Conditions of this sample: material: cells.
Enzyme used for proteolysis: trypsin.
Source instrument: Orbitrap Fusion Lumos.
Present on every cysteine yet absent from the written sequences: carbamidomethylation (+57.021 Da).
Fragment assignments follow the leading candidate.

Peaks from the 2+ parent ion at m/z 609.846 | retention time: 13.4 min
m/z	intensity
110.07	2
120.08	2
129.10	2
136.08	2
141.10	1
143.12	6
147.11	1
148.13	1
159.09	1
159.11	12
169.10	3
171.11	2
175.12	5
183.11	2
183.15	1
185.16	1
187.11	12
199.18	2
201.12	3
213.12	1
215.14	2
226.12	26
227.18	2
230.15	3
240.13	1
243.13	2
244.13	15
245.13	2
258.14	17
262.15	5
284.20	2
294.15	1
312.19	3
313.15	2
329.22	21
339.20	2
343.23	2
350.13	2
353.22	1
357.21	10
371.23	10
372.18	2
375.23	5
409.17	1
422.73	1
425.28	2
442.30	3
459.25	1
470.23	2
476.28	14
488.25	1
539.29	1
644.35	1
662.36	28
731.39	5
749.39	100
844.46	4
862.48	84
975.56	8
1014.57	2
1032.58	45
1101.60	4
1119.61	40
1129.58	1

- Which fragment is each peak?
  749.39 -> y6, 862.48 -> y7, 1032.58 -> y9, 1119.61 -> y10, 662.36 -> y5, 226.12 -> b3-H2O, 329.22 -> a4, 258.14 -> internal SGL, 244.13 -> b3, 476.28 -> y4, 187.11 -> b2, 159.11 -> a2, 371.23 -> internal SGLL, 357.21 -> b4, 975.56 -> y8, 143.12 -> internal GL-CO, 731.39 -> y6-H2O, 175.12 -> y1, 262.15 -> y2, 375.23 -> y3, 1101.60 -> y10-H2O, 169.10 -> b2-H2O, 201.12 -> internal LS, 215.14 -> internal TL, 284.20 -> internal GLL, 183.11 -> internal LS-H2O, 171.11 -> internal GL, 1014.57 -> y9-H2O, 227.18 -> internal LL, 199.18 -> internal LL-CO, 339.20 -> b4-H2O, 159.09 -> Imm-W, 240.13 -> internal SGL-H2O, 459.25 -> y4-NH3, 488.25 -> internal LSWT, 644.35 -> y5-H2O, 422.73 -> y7-H2O++

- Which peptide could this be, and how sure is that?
  VSGLLSWTLSR (prob. 0.99)

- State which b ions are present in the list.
  b2, b3 and b4.

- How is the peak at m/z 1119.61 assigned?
  That peak, m/z 1119.61, is y10: the last 10 residues (SGLLSWTLSR), charge 1+.